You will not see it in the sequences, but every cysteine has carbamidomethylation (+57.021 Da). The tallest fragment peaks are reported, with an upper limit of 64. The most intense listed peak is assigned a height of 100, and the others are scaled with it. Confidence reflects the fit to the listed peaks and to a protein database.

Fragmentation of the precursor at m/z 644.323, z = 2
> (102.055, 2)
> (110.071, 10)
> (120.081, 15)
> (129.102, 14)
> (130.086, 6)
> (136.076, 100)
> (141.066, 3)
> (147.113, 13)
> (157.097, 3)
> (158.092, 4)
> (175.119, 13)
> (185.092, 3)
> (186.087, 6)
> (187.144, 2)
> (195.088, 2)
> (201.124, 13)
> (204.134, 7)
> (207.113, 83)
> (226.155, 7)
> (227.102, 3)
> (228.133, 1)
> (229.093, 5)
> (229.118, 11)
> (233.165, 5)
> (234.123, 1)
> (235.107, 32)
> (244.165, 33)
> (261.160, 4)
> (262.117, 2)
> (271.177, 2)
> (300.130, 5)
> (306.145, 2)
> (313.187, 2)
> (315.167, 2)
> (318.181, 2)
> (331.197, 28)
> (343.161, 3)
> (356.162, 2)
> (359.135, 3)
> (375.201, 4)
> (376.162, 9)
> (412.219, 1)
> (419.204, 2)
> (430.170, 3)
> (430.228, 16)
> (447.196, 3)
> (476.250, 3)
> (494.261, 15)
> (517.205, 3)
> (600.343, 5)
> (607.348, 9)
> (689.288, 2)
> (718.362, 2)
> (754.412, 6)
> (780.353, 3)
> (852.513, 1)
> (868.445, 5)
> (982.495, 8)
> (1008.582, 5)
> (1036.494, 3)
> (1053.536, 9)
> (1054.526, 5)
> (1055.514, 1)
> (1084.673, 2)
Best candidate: AYANNFLYSPK
Chance of being right: 99%
Mods: none; Monoisotopic mass: 1286.6295 Da; Intensity explained: 77%; Taxon: Neurospora crassa; Precursor neutral mass: 1286.631 Da; Residues whose order the peaks leave open: A1-Y2
Labelled peaks: 120.081 = imm. F, 129.102 = y1-H2O+, 130.086 = y1-NH3+, 136.076 = imm. Y, 147.113 = y1+, 157.097 = internal SP-CO, 158.092 = internal AN-CO, 185.092 = internal SP, 186.087 = internal AN, 207.113 = a2+, 226.155 = y2-H2O+, 229.093 = internal NN, 233.165 = internal FL-CO, 234.123 = internal NF-CO, 235.107 = b2+, 244.165 = y2+, 261.160 = internal FL, 262.117 = internal NF, 300.130 = internal ANN, 306.145 = b3+, 313.187 = y3-H2O+, 331.197 = y3+, 375.201 = internal NFL, 376.162 = internal NNF, 447.196 = internal ANNF, 476.250 = y4-H2O+, 494.261 = y4+, 517.205 = b5-NH3+, 607.348 = y5+, 754.412 = y6+, 868.445 = y7+, 982.495 = y8+, 1053.536 = y9+

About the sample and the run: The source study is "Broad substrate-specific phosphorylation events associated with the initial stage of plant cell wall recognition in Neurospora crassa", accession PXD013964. The biological material was derived from Neurospora crassa. Recorded for this sample: strain: FGSC 2489; genotype: wild type; medium: Vogel's salts, pre-grown on 2% sucrose; treatment: glucomannodextrins; dose: 2 mM; time: 2 minute. Enzyme used for proteolysis: trypsin. Data were collected on Q Exactive.